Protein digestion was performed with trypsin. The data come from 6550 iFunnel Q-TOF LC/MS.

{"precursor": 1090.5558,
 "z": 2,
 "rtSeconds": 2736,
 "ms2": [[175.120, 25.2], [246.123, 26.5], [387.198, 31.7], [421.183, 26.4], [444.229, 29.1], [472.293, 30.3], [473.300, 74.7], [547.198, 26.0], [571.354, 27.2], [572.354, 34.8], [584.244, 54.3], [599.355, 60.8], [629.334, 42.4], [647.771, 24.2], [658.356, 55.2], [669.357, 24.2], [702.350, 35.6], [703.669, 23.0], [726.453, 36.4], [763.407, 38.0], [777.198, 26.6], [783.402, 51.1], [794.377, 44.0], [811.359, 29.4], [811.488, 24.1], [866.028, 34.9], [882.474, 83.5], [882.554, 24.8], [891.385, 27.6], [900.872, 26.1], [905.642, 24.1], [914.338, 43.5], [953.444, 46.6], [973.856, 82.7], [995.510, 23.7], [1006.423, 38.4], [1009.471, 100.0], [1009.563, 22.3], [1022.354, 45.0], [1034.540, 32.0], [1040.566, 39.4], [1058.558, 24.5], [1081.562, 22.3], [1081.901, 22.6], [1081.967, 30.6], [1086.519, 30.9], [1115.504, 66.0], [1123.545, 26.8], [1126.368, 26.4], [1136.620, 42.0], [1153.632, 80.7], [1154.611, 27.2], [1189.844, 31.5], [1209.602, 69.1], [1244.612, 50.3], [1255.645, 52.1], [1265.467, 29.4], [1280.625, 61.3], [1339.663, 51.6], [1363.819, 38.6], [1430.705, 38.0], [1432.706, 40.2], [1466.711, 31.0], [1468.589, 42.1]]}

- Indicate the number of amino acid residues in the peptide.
  Residues: 20.

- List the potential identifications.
  C(+57.02)LLLVDSVASLGGTPLYMDR
Reliability: 99%
Lower-ranked matches: nothing close

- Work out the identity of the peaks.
  m/z 175.12: y1
m/z 246.12: a2
m/z 387.20: b3
m/z 421.18: y3
m/z 584.24: y4
m/z 599.36: b5
m/z 783.40: b7-18
m/z 794.38: y6
m/z 882.47: b8-18
m/z 1009.47: y9
m/z 1058.56: b10
m/z 1081.56: prec-18(2+)
m/z 1153.63: b11-18
m/z 1209.60: y11
m/z 1280.63: y12
m/z 1466.71: y14

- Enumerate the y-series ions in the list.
  y1, y3, y4, y6, y9, y11, y12 and y14.

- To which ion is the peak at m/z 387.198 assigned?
  m/z 387.198 is b3: the first 3 residues (CLL), charge 1+.